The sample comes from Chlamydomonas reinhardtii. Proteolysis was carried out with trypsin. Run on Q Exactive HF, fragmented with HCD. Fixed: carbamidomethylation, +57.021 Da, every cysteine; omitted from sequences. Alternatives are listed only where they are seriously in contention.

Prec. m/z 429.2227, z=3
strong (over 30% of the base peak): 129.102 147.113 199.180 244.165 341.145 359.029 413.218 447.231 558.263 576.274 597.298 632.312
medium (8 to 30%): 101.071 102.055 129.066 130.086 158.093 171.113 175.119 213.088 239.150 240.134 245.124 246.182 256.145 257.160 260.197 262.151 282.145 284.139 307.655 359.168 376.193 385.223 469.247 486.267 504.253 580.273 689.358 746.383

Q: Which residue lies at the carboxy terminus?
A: That is arginine (R).

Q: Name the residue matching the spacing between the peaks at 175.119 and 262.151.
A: A residue mass of 87.032, that of serine (S), matches the observed gap of 87.032.

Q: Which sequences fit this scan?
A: KQPDQIEANSR (99%)

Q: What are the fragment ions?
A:
y5+: 576.27
y4+: 447.23
QPD internal: 341.15
y5-H2O+: 558.26
b5+: 597.30
y1+: 175.12
b5-NH3+: 580.27
imm Q: 101.07
b2-NH3+: 240.13
y6+: 689.36
imm E: 102.06
y3+: 376.19
b2-H2O+: 239.15
b2+: 257.16
y3-NH3+: 359.17
y1-NH3+: 158.09
PD internal: 213.09
y2-NH3+: 245.12
y2+: 262.15

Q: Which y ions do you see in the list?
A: y1, y2, y3, y4, y5 and y6.

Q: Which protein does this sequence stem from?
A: Dynein beta chain, flagellar outer arm (ODA4, Q39565), residues 4464 to 4474; number of other genes with the same peptide: 1.

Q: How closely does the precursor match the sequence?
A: The m/z should be 429.2214 in theory, so the error is +3.1 ppm.

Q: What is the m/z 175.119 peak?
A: m/z 175.119 is identified as y1+, representing the last residue (R), charge 1+.